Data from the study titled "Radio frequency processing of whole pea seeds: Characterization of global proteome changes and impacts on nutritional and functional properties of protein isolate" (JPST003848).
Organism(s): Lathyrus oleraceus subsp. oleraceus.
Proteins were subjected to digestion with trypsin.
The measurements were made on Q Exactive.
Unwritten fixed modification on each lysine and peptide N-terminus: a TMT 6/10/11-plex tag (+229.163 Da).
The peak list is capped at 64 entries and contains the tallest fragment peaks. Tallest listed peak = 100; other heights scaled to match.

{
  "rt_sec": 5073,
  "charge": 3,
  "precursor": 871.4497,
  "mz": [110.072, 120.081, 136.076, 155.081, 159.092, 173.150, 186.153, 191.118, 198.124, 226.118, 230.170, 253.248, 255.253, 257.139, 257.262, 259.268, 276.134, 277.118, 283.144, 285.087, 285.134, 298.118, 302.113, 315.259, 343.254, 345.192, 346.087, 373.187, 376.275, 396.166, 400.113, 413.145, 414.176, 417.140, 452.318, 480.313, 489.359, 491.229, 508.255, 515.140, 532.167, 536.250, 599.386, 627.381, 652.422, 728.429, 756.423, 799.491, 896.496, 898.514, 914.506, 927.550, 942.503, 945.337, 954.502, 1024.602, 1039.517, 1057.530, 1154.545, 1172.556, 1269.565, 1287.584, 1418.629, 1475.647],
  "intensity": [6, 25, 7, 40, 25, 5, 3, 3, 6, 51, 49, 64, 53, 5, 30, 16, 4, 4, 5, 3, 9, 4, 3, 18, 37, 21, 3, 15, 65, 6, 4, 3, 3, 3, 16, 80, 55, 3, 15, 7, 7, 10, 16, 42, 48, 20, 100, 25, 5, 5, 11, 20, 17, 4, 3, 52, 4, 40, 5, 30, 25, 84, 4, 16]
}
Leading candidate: IHFEWDDDMGIPGAFYIK 0.99
Modifications: only the fixed ones
Elemental formula: C118[13C]8H180N24[15N]2O32S
Error: +3.3 ppm
Intensity explained: 81%
Bond coverage: 16 of 17
Measured neutral mass: 2611.327 Da
Order not shown by the fragments: G13-A14
Explained peaks: 110.072 imm H, 120.081 imm F, 136.076 imm Y, 155.081 internal PG, 159.092 imm W, 226.118 internal PGA, 230.170 tag ion, 257.139 internal HF-CO, 276.134 internal GAF, 277.118 internal FE, 285.134 internal HF, 302.113 internal WD, 315.259 a1, 343.254 b1, 346.087 internal DDD, 373.187 internal PGAF, 376.275 y1, 396.166 internal HFE-H2O, 414.176 internal HFE, 417.140 internal WDD, 452.318 a2, 480.313 b2, 489.359 y2, 532.167 internal WDDD, 536.250 internal PGAFY, 599.386 a3, 627.381 b3, 652.422 y3, 728.429 a4, 756.423 b4, 799.491 y4, 914.506 a5, 927.550 y6, 942.503 b5, 1024.602 y7, 1039.517 b6-H2O, 1057.530 b6, 1154.545 b7-H2O, 1172.556 b7, 1269.565 b8-H2O, 1287.584 b8, 1418.629 b9, 1475.647 b10